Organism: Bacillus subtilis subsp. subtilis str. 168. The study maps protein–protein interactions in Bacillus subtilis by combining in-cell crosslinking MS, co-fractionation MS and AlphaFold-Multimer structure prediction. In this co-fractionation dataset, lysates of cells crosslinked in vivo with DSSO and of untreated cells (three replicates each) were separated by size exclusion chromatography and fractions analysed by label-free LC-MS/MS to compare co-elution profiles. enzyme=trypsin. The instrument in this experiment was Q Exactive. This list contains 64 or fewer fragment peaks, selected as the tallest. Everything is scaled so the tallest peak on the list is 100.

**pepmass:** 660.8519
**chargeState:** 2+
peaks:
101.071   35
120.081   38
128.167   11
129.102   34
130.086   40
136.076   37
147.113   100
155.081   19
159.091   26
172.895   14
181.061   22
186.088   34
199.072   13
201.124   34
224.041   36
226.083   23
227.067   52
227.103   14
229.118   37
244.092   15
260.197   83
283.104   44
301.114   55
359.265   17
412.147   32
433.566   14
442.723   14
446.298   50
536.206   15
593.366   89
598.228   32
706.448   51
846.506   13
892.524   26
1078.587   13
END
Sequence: QDGQWLFSVLK
Reliability: very strong
Calculated mass: 1319.6874 Da
Precursor mass error: +1.4 ppm
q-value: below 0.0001
Matched peaks:
m/z 101.071: a1
m/z 120.081: imm F
m/z 129.102: y1-H2O
m/z 130.086: y1-NH3
m/z 147.113: y1
m/z 159.091: imm W
m/z 186.088: GQ internal
m/z 226.083: b2-H2O
m/z 227.067: b2-NH3
m/z 244.092: b2
m/z 260.197: y2
m/z 283.104: b3-H2O
m/z 301.114: b3
m/z 359.265: y3
m/z 412.147: b4-NH3
m/z 446.298: y4
m/z 593.366: y5
m/z 598.228: b5-NH3
m/z 706.448: y6
m/z 892.524: y7